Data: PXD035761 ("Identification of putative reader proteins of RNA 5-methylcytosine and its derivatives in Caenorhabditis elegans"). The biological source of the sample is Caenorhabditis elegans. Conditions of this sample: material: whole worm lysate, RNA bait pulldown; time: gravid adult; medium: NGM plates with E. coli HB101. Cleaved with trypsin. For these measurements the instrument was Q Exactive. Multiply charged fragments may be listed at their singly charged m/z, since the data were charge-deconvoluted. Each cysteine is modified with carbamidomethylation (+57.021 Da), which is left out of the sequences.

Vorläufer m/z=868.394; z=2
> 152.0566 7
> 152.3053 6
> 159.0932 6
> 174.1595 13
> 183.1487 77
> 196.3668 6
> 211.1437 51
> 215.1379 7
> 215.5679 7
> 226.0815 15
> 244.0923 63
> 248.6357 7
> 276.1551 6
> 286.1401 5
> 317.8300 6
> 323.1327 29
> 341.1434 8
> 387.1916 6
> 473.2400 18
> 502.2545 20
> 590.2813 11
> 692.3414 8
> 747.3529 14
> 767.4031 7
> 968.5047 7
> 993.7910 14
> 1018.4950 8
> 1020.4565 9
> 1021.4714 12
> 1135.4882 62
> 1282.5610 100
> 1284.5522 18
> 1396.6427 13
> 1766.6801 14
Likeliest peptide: ENPLFDVDDTWQEK
How sure: probable, 90%
Modifications: none
Elemental formula: C77H110N18O28
Theoretical neutral mass: 1734.7737 Da
Bonds covered: 6 of 13
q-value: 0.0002
Protein: Small-subunit processome (CELE_F27C1.6, P91280)
Taxon: Caenorhabditis elegans
Labelled peaks: 1282.5610 -> y10, 183.1487 -> PL-CO internal, 244.0923 -> b2, 1135.4882 -> y9, 211.1437 -> PL internal, 323.1327 -> b3-H2O, 473.2400 -> PLFD internal, 226.0815 -> b2-H2O, 1020.4565 -> y8, 341.1434 -> b3, 387.1916 -> y3-NH3, 276.1551 -> y2, 159.0932 -> immonium W